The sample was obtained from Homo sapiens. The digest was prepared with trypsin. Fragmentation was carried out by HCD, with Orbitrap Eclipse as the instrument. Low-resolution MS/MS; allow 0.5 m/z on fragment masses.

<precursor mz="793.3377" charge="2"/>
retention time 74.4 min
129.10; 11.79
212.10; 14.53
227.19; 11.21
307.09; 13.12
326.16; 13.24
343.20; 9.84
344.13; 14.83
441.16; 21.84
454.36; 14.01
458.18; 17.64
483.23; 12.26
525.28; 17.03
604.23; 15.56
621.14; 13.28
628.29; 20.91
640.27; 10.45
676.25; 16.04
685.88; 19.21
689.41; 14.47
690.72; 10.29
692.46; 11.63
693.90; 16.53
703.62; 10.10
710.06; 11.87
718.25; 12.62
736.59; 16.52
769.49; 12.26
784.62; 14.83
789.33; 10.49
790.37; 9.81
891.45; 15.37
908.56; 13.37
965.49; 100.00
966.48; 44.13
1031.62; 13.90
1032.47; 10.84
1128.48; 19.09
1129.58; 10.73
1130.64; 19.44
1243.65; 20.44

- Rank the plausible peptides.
  NPMDYPVEDAFC(cam)K (confident)

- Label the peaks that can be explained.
  965.49 -> y8, 966.48 -> y8 isotope, 441.16 -> b4-NH3, 1243.65 -> y10, 1128.48 -> y9, 458.18 -> b4, 525.28 -> y4, 736.59 -> y12++, 604.23 -> b5-NH3, 784.62 -> parent-H2O++, 212.10 -> b2, 454.36 -> y3, 621.14 -> b5, 326.16 -> b3-NH3, 307.09 -> y2, 718.25 -> b6, 483.23 -> y8++, 129.10 -> y1-H2O, 1129.58 -> y9 isotope, 789.33 -> a7, 640.27 -> y5, 343.20 -> b3

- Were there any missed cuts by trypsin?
  None were missed.

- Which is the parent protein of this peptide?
  Retinoic acid-induced protein 3 (GPRC5A, Q8NFJ5), residues 273 to 285.

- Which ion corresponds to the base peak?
  That's y8 at m/z 965.49, in other words the last 8 residues (PVEDAFCK), charge 1+.